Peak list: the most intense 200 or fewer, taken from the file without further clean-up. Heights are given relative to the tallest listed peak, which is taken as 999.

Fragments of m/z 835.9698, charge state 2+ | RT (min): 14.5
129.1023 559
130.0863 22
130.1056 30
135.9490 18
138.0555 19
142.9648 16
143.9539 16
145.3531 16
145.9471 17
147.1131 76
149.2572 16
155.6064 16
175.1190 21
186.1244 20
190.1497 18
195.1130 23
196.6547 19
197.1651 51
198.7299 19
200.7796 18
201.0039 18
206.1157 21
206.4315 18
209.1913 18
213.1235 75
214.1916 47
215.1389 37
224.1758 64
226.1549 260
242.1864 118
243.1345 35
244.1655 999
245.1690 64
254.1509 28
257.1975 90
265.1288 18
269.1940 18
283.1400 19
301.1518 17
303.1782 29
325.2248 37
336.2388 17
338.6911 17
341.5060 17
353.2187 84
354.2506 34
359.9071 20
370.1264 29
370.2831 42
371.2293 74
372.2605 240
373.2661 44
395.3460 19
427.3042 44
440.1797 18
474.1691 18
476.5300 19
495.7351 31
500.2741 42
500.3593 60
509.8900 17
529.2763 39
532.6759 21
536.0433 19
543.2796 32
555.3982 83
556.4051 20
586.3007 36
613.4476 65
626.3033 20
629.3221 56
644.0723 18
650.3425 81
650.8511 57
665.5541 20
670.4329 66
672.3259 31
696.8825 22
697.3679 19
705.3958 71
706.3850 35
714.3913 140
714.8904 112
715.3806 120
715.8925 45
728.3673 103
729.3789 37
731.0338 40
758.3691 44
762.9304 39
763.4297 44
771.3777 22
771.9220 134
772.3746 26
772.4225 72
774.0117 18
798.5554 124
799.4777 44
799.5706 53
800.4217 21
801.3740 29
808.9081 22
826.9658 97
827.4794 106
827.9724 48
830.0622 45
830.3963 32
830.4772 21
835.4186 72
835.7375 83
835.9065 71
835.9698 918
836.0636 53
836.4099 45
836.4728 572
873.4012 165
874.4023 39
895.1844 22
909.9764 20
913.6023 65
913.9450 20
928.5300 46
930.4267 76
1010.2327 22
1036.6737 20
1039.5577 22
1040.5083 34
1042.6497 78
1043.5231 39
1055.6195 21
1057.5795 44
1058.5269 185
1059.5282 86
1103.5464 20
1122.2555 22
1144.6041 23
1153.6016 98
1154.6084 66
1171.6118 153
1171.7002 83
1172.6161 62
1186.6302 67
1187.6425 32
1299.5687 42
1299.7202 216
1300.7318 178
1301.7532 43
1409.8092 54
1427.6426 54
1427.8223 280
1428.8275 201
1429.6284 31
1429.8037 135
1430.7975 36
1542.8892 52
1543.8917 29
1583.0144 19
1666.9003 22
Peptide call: KLEEEEDGKLKKPK
Reliability: 0.99
Calculated mass: 1669.9251 Da
Matched intensity: 49%
Source protein: DNA topoisomerase 1 (TOP1, P11387)
Observed mass: 1669.925 Da
Order not fixed by the main ion series: E6-D7, G8-K9
Fragment annotation: 244.1655 (y2), 835.9698 (precursor++), 836.4728 (precursor++ M+1), 129.1023 (y1-H2O), 226.1549 (y2-H2O), 372.2605 (y3), 714.3913 (b12++), 771.9220 (y13++), 798.5554 (y7), 715.3806 (y12++), 242.1864 (b2), 714.8904 (b12++ M+1), 826.9658 (precursor-H2O++), 353.2187 (b3-H2O), 650.3425 (b11++), 147.1131 (y1), 371.2293 (b3), 772.4225 (y13++ M+1), 613.4476 (y5), 245.1690 (y2 M+1), 224.1758 (b2-H2O), 500.3593 (y4), 629.3221 (b5), 214.1916 (a2), 427.3042 (int(GKLK)), 373.2661 (y3 M+1), 500.2741 (b4), 370.2831 (int(KLK)), 586.3007 (b10++), 706.3850 (y12-H2O++), 354.2506 (y3-H2O), 130.1056 (y1-H2O M+1), 130.0863 (y1-NH3), 301.1518 (int(DGK))

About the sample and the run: Sample from Homo sapiens. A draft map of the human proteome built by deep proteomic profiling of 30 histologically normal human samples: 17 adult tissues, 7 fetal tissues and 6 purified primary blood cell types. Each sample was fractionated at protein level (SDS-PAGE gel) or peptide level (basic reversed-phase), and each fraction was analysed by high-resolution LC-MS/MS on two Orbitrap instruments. Recorded for this sample: clinical group: histologically normal; time: fetal; material: gut; extract: basic reversed-phase peptide fractionation; method: basic reversed-phase fractionation, LTQ Orbitrap Elite; fraction: 05. The protease here was trypsin. Precursors were fragmented using HCD.